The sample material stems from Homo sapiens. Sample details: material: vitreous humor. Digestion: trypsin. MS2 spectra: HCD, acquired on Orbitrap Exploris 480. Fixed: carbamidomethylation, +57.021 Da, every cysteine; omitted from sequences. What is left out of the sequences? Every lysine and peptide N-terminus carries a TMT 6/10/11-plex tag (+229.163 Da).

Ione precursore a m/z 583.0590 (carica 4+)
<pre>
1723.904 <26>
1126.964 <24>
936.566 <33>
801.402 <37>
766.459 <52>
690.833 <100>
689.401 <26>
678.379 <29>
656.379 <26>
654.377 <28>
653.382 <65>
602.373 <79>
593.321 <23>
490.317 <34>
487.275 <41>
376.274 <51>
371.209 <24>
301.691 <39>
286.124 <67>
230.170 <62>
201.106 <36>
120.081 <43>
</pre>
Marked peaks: 120.081 -> imm. F | 230.170 -> whole tag | 301.691 -> y3 2+ | 376.274 -> y1 | 487.275 -> b2 | 593.321 -> y8 2+ | 602.373 -> y3 | 678.379 -> y10 2+ | 689.401 -> y4 | 801.402 -> y12 2+
Rank 1: EQLQDMGLVDLFSPEK with a sodium ion in place of a proton (+21.982 Da) (unlocalised)
Probability correct: 40%
Lower-ranked matches: none of these, 60%